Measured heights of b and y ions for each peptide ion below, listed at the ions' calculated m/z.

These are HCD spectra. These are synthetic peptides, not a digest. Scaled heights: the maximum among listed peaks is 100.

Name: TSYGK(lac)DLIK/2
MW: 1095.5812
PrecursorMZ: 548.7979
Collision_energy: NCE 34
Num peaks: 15
147.113 22 y1
189.087 29 b2
260.197 10 y2
344.716 1 y5²⁺
373.226 1 y6²⁺
373.281 11 y3
454.758 13 y7²⁺
488.308 15 y4
498.274 1 y8²⁺
688.424 14 y5
724.315 1 b6
745.445 100 y6
837.399 1 b7
908.509 75 y7
995.541 19 y8

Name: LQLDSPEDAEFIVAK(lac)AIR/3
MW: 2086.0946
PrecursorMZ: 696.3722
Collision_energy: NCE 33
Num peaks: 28
175.119 19 y1
242.150 21 b2
280.182 1 y4²⁺
288.203 17 y2
315.700 3 y5²⁺
355.234 4 b3
359.240 18 y3
365.235 3 y6²⁺
421.777 1 y7²⁺
470.261 5 b4
557.293 8 b5
559.356 30 y4
630.393 69 y5
729.462 100 y6
765.912 1 y13²⁺
783.388 2 b7
842.546 42 y7
898.415 11 b8
969.452 8 b9
989.614 30 y8
1098.495 21 b10
1118.657 8 y9
1189.694 3 y10
1245.563 12 b11
1304.721 3 y11
1358.647 2 b12
1433.763 2 y12
1528.753 1 b14

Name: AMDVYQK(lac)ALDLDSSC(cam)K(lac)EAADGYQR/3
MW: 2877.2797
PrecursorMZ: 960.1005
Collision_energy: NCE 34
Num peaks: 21
175.119 44 y1
203.085 13 b2
262.135 5 y4²⁺
303.178 15 y2
318.112 41 b3
417.180 13 b4
466.241 7 y3
523.262 100 y4
580.244 6 b5
638.289 36 y5
708.302 4 b6
709.326 42 y6
780.363 63 y7
908.418 12 b7
909.406 63 y8
979.455 8 b8
1092.539 4 b9
1109.522 32 y9
1207.566 4 b10
1320.650 2 b11
1435.677 2 b12

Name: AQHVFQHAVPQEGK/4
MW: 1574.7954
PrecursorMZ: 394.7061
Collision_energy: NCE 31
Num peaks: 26
147.113 100 y1
167.092 7 y3²⁺
200.103 22 b2
204.134 56 y2
279.648 39 y5²⁺
283.477 13 b7³⁺
289.156 21 y8³⁺
307.156 15 b8³⁺
329.182 35 y6²⁺
333.177 24 y3
337.162 38 b3
364.701 26 y7²⁺
424.712 64 b7²⁺
436.230 3 b4
460.230 97 b8²⁺
461.235 33 y4
509.764 32 b9²⁺
558.288 35 y5
558.291 35 b10²⁺
583.299 13 b5
657.357 7 y6
711.357 5 b6
848.416 2 b7
865.453 1 y8
919.453 6 b8
1018.522 5 b9

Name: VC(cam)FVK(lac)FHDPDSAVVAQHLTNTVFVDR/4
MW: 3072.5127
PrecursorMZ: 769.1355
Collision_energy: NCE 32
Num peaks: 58
175.119 64 y1
195.111 1 y3²⁺
268.645 1 y4²⁺
290.146 14 y2
318.179 1 y5²⁺
369.176 1 b8³⁺
389.214 13 y3
476.248 1 y8²⁺
495.747 1 b7²⁺
536.283 39 y4
557.306 1 y15³⁺
582.284 1 b15³⁺
601.320 47 y10²⁺
601.787 2 b9²⁺
624.970 1 b16³⁺
635.351 17 y5
657.009 2 y18³⁺
659.300 1 b10²⁺
665.349 9 y11²⁺
695.352 1 y19³⁺
700.868 16 y12²⁺
702.816 1 b11²⁺
736.399 18 y6
741.038 11 y20³⁺
750.402 25 y13²⁺
787.869 1 b13²⁺
790.061 11 y21³⁺
799.936 12 y14²⁺
835.455 8 y15²⁺
850.442 21 y7
853.428 1 b6
856.766 38 y22³⁺
872.922 1 b15²⁺
878.971 12 y16²⁺
889.789 35 y23³⁺
936.484 7 y17²⁺
938.812 59 y24³⁺
951.489 100 y8
985.010 64 y18²⁺
990.487 18 b7
1042.524 29 y19²⁺
1062.023 2 b18²⁺
1064.573 65 y9
1111.053 20 y20²⁺
1112.546 1 b19²⁺
1184.588 19 y21²⁺
1201.632 52 y10
1202.566 1 b9
1220.092 1 b21²⁺
1284.646 4 y22²⁺
1329.691 15 y11
1334.180 2 y23²⁺
1343.160 1 b23²⁺
1400.728 18 y12
1499.797 7 y13
1598.865 2 y14
1669.902 1 y15
1969.014 1 y18

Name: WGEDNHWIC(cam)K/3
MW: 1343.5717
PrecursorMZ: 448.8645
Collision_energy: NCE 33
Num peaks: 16
147.113 36 y1
244.108 4 b2
307.143 100 y2
370.143 1 b6²⁺
372.187 13 y5²⁺
420.228 29 y3
429.208 8 y6²⁺
486.721 6 y7²⁺
488.178 2 b4
551.243 3 y8²⁺
579.753 18 y9²⁺
606.307 31 y4
739.279 22 b6
743.366 9 y5
857.409 3 y6
972.436 5 y7

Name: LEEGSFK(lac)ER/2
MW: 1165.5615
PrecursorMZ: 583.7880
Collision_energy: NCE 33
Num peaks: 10
175.119 34 y1
243.134 32 b2
304.162 23 y2
326.177 6 y4²⁺
504.278 17 y3
651.346 18 y4
738.378 11 y5
795.400 51 y6
924.442 100 y7
1053.485 24 y8